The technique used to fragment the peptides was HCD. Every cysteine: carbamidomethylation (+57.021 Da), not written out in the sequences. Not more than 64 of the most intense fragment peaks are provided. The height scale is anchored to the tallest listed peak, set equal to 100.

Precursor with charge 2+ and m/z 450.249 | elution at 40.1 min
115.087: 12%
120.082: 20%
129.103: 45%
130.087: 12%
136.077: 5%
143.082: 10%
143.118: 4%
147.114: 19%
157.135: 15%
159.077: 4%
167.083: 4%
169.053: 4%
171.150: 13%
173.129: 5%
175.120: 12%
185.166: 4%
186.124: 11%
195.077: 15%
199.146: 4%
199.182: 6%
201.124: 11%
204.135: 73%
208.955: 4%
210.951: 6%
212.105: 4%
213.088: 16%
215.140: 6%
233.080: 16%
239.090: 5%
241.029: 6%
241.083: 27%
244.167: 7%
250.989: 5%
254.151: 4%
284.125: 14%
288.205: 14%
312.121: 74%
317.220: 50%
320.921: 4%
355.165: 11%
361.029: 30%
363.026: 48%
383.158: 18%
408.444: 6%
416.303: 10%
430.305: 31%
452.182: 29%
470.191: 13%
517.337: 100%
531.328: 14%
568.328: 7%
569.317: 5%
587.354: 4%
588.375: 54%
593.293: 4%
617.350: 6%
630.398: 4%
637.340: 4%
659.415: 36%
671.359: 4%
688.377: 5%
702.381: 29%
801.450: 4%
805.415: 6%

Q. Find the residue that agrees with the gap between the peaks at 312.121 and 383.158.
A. The gap amounts to 71.037; the matching residue is alanine (A) at residue mass 71.037.

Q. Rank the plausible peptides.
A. [-17.0265]-QEAASLLGK [99%]

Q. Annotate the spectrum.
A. y1 (147.11), y2 (204.14), y3 (317.22), y4 (430.31), y5 (517.34), y6 (588.38), y7 (659.42), b2 (241.08), b3 (312.12), b4 (383.16), b5 (470.19), y1-H2O (129.10), y1-NH3 (130.09), y2-H2O (186.12), b5-H2O (452.18), a2 (213.09), a3 (284.13), a4 (355.17), internal AA-CO (115.09), internal AA (143.08), internal AS (159.08), internal SL-CO (173.13), internal SL (201.12)

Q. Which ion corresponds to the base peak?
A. Assignment for m/z 517.337: y5, i.e. the last 5 residues (SLLGK), charge 1+.

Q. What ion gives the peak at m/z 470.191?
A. m/z 470.191 is labelled b5, which refers to the first 5 residues (QEAAS), charge 1+.

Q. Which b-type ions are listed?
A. b2, b3, b4 and b5.

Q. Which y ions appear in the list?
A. y1, y2, y3, y4, y5, y6 and y7.